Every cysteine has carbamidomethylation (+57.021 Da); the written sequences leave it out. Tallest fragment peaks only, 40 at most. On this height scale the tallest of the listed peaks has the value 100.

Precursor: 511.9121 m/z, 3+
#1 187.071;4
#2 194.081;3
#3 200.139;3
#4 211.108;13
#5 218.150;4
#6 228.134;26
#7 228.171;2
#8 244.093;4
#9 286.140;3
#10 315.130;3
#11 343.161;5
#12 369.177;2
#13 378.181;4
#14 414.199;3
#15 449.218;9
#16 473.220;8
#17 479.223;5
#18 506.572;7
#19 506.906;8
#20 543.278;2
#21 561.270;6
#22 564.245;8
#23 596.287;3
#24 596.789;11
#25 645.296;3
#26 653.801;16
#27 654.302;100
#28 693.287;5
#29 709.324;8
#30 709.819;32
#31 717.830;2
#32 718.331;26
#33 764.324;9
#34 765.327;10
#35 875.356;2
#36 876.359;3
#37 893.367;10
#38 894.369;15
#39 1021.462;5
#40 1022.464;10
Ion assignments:
y2 +AK	218.150
y3 +C	378.181
y4 +A	449.218
y5 +D	564.245
y6 +E	693.287
y7 +A	764.324
y8 +E	893.367
y9 +K	1021.462
y11++ +AV	596.287
y12++ +D	653.801
y13++ +Q	717.830
b2 +VQ	228.134
b3 +D	343.161
b4 +A	414.199
y8-H2O	875.356
b2-NH3	211.108
a2	200.139
internal DAV	286.140
internal QDA	315.130
Proposed peptide: VQDAVKEAEDACAK
Match confidence: 0.99
Modifications: only the fixed ones
Explained intensity: 33%
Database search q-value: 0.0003
Residues the ladder does not order: A13-K14

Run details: Sample organism: Chlamydomonas reinhardtii. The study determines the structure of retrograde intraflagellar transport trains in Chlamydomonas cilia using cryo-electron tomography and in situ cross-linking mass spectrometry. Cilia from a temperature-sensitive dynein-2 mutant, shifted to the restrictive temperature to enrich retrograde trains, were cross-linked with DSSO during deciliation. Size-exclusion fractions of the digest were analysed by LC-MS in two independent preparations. The proteins had been digested by trypsin. MS instrument: Orbitrap Eclipse.